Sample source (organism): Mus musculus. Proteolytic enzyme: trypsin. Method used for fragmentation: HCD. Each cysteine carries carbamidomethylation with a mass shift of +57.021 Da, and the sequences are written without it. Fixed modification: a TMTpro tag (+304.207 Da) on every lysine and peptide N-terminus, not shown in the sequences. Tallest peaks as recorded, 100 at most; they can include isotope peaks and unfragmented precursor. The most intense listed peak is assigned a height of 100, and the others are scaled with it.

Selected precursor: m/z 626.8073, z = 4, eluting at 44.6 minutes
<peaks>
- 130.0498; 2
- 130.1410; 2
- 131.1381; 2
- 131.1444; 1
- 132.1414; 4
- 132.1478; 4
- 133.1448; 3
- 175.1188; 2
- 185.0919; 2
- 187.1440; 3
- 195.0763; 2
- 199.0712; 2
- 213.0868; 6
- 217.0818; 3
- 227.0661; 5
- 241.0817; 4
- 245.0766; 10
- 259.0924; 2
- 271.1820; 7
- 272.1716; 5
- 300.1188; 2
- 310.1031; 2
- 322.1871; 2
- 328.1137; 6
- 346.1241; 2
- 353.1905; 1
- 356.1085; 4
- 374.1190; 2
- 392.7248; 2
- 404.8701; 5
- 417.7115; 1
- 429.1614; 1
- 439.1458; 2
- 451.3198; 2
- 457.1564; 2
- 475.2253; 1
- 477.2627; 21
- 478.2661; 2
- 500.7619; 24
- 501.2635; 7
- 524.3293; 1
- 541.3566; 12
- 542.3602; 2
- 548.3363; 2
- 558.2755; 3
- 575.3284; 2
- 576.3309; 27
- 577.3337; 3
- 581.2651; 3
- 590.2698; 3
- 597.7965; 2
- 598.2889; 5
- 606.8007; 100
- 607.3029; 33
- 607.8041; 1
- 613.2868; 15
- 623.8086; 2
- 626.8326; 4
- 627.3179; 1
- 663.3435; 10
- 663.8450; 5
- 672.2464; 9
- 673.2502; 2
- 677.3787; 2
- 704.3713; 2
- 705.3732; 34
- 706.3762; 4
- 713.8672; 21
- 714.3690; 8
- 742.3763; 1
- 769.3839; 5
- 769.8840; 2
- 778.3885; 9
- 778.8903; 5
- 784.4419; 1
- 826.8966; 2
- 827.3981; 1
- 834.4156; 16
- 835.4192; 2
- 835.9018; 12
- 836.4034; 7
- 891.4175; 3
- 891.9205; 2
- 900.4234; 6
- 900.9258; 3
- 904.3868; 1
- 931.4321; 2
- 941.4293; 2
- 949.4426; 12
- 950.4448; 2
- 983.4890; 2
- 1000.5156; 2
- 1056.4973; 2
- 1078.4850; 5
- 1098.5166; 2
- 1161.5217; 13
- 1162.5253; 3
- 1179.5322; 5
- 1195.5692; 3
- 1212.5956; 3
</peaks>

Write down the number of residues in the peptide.
19 residues.

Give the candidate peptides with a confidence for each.
GDVEEDETIPDSEQDIRPR
How sure: 0.99

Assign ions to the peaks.
- 130.1410: reporter
- 131.1381: reporter
- 131.1444: reporter
- 132.1414: reporter
- 132.1478: reporter
- 133.1448: reporter
- 175.1188: y1
- 185.0919: PD-CO internal
- 199.0712: SE-H2O internal
- 213.0868: PD internal
- 217.0818: SE internal
- 227.0661: ED-H2O internal
- 241.0817: EE-H2O internal
- 245.0766: ED internal
- 259.0924: EE internal
- 271.1820: y4 2+
- 272.1716: y2
- 300.1188: PDS internal
- 328.1137: DET-H2O internal
- 346.1241: DET internal
- 356.1085: EED-H2O internal
- 374.1190: EED internal
- 392.7248: y6 2+
- 404.8701: y10 3+
- 429.1614: PDSE internal
- 477.2627: b2
- 478.2661: b2 isotope
- 500.7619: y8 2+
- 501.2635: y8 2+ isotope
- 524.3293: y4-NH3
- 541.3566: y4
- 542.3602: y4 isotope
- 548.3363: a3
- 558.2755: y9 2+
- 576.3309: b3
- 577.3337: b3 isotope
- 597.7965: y10-H2O 2+
- 598.2889: y10-NH3 2+
- 606.8007: y10 2+
- 607.3029: y10 2+ isotope
- 607.8041: y10 2+ 2nd isotope
- 663.3435: y11 2+
- 663.8450: y11 2+ isotope
- 672.2464: PDSEQD internal
- 673.2502: PDSEQD internal isotope
- 677.3787: a4
- 705.3732: b4
- 706.3762: b4 isotope
- 713.8672: y12 2+
- 714.3690: y12 2+ isotope
- 769.3839: y13-H2O 2+
- 769.8840: y13-H2O 2+ isotope
- 778.3885: y13 2+
- 778.8903: y13 2+ isotope
- 784.4419: y6
- 826.8966: y14-H2O 2+
- 827.3981: y14-H2O 2+ isotope
- 834.4156: b5
- 835.4192: b5 isotope
- 835.9018: y14 2+
- 836.4034: y14 2+ isotope
- 891.4175: y15-H2O 2+
- 891.9205: y15-H2O 2+ isotope
- 900.4234: y15 2+
- 900.9258: y15 2+ isotope
- 931.4321: b6-H2O
- 949.4426: b6
- 950.4448: b6 isotope
- 983.4890: y8-NH3
- 1000.5156: y8
- 1078.4850: b7
- 1098.5166: y9-NH3
- 1161.5217: b8-H2O
- 1162.5253: b8-H2O isotope
- 1179.5322: b8
- 1195.5692: y10-NH3
- 1212.5956: y10

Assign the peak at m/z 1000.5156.
Ion: y8. m/z: 1000.5156. Corresponds to the last 8 residues (SEQDIRPR), charge 1+.

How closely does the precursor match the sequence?
The m/z should be 626.8073 in theory, so the error is +0.1 ppm.

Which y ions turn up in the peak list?
y1, y2, y4, y6, y8, y9, y10, y11, y12, y13, y14 and y15.

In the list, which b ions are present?
b2, b3, b4, b5, b6, b7 and b8.